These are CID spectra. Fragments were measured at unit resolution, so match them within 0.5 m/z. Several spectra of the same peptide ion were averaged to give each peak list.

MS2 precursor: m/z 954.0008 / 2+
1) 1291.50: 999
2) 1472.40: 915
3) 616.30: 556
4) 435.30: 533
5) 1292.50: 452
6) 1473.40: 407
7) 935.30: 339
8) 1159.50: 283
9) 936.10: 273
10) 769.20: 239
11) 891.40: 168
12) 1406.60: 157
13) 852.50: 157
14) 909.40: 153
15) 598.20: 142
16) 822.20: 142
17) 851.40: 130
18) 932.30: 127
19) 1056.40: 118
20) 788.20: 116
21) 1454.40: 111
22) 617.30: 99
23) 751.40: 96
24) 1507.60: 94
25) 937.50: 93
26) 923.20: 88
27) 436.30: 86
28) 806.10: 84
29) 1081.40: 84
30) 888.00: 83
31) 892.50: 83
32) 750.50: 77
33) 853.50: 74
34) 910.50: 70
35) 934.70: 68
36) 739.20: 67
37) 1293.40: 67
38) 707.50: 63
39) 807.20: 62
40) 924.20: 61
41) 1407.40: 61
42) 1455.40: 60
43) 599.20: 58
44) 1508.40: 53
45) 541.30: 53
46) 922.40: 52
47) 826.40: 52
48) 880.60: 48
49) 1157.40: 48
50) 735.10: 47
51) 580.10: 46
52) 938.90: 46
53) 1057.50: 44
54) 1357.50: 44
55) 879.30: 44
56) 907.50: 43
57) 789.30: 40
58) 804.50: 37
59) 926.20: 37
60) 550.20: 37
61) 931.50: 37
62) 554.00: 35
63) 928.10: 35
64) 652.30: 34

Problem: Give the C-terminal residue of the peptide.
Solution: R, that is, arginine.

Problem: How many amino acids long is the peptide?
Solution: 17 residues in total.

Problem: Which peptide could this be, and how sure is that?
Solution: KGTLTDPIMVTSLDPYR (99%)

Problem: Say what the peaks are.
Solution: 435.30 (y3+); 436.30 (y3+ isotope); 541.30 (y9++); 550.20 (y4+); 598.20 (b6-H2O+); 616.30 (b6+); 617.30 (b6+ isotope); 750.50 (y6+); 826.40 (b8+); 851.40 (y7+); 852.50 (y15-H2O++); 932.30 (y8-H2O+); 1056.40 (b10+); 1057.50 (b10+ isotope); 1081.40 (y9+); 1157.40 (b11+); 1291.50 (y11+); 1292.50 (y11+ isotope); 1357.50 (b13+); 1406.60 (y12+); 1407.40 (y12+ isotope); 1472.40 (b14+); 1473.40 (b14+ isotope); 1507.60 (y13+); 1508.40 (y13+ isotope)

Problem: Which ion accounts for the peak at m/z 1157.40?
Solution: At m/z 1157.40: b11+, corresponding to the first 11 residues (KGTLTDPIMVT), charge 1+.

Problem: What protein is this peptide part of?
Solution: Cytochrome c oxidase subunit 4, mitochondrial (cox4, P79010), residues 100 to 116.